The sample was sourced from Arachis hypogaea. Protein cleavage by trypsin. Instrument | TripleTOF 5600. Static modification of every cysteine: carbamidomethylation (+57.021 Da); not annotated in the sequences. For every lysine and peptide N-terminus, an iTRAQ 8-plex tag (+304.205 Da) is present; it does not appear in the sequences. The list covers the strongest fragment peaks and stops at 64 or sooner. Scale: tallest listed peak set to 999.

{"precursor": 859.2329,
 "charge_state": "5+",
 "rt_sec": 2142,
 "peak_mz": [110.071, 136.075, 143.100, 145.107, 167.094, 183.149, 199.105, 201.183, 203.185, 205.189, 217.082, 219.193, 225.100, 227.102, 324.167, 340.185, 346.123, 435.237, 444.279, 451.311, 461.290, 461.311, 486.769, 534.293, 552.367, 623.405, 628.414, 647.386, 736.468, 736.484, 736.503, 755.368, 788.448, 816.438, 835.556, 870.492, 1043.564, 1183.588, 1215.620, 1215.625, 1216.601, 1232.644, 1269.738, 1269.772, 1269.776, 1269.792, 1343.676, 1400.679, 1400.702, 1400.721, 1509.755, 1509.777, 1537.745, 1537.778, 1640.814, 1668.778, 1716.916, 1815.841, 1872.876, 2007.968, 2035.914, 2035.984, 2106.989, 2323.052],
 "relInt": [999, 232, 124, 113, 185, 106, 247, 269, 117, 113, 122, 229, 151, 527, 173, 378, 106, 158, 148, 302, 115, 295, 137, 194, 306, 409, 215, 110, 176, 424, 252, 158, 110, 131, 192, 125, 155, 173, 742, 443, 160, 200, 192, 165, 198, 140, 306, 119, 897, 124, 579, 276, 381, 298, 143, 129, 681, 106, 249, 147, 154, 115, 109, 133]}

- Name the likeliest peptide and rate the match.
  1. RPEEVGAGDQGHMFGYATDETPELMPLSHVLATK (confidence 99%)

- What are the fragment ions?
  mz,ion
110.071,immonium H
136.075,immonium Y
199.105,internal TP
217.082,internal TD
227.102,internal PE
324.167,internal SHV
340.185,internal PEL
346.123,internal TDE
451.311,y1
461.311,b1
486.769,b6++
552.367,y2
623.405,y3
647.386,internal PLSHVL
736.484,y4
788.448,a4
816.438,b4
835.556,y5
870.492,y13++
1043.564,b7
1215.625,b9
1269.776,y9
1343.676,b10
1400.702,b11
1509.755,a12
1537.778,b12
1668.778,b13
1815.841,b14
1872.876,b15
2035.984,b16
2106.989,b17
2323.052,b19

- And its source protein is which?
  S-adenosylmethionine synthase (Ahy_B06g080772, A0A444YIX8), residues 116 to 149; it is shared, with other genes numbering 1.

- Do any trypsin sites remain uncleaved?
  There are none.